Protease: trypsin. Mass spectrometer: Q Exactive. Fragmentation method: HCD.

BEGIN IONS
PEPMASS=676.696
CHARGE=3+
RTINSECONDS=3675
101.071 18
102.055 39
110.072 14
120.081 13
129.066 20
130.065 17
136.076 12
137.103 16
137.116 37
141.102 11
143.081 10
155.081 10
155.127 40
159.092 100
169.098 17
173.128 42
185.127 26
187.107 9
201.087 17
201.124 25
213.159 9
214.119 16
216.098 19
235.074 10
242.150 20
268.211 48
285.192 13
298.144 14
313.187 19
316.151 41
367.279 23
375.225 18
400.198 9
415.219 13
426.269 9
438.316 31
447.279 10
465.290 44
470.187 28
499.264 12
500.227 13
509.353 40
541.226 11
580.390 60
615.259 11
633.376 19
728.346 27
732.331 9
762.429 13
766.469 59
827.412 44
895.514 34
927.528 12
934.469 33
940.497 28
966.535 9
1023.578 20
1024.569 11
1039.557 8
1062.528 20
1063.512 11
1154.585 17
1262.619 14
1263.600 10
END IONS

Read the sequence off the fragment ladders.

In neutral form, the 3+ precursor at m/z 676.696 has a mass of 2027.066 Da.

y ladder from the C-terminus, baseline water + proton = 19.018:
y1 155.127: +136.109 = K(+8.01)
y2 268.211: +113.084 = L/I
y3 367.279: +99.068 = V
y4 438.316: +71.037 = A
y5 509.353: +71.037 = A
y6 580.390: +71.037 = A
y7 766.469: +186.079 = W
y8 895.514: +129.045 = E
y? 1023.578: +128.064 = a mass that would fit Q, or A + G
Remaining mass between the last y ion and MH+: 1004.50 = unidentified residues

With a proton (1.007) as the starting point, the b ladder from the N-terminus reads:
b? 465.290: +464.283 = unidentified residues
b? 633.376: +168.086 = a mass that would fit A + P
b? 762.429: +129.053 = E
b? 934.469: +172.040 = a mass that would fit D + G
b? 1062.528: +128.059 = a mass that would fit Q, or A + G
b? 1262.619: +200.091 = a mass that would fit A + E

The complement of y 1023.578 lies 71.03 from b 934.469: A
The complement of y 1023.578 lies 57.03 from b 1062.528: G
The complement of y 895.514 lies 71.04 from b 1062.528: A

So far the sequence reads <gap 464.283><gap 168.086>E<gap 172.040>AGAEWAAAVLK(+8), with masses in place of the unread parts. L stands for leucine or isoleucine, which have the same mass.

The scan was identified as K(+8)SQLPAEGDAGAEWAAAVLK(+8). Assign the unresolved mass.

464.283 Da is K(+8)SQL, whose residues add up to 464.284.
168.086 Da is PA, whose residues add up to 168.090.
172.040 Da is GD, whose residues add up to 172.048.
Total: 2027.066 Da calculated, 2027.066 Da from the precursor.

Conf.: 99%
Annotated peaks:
* 101.071 = imm(Q)
* 102.055 = imm(E)
* 129.066 = int AG
* 137.116 = y1-H2O
* 141.102 = int PA-CO
* 143.081 = int AA
* 155.127 = y1
* 159.092 = imm(W)
* 169.098 = int PA
* 201.087 = int AE
* 213.159 = int VL
* 214.119 = int AAA
* 216.098 = int SQ
* 242.150 = int QL
* 268.211 = y2
* 313.187 = int AAAV
* 367.279 = y3
* 375.225 = y7-NH3++
* 400.198 = int WAAA
* 438.316 = y4
* 447.279 = b4-H2O
* 465.290 = b4
* 470.187 = int PAEGD
* 509.353 = y5
* 541.226 = int PAEGDA
* 580.390 = y6
* 633.376 = b6
* 762.429 = b7
* 766.469 = y7
* 895.514 = y8
* 934.469 = b9
* 1023.578 = y10
* 1062.528 = b11
* 1262.619 = b13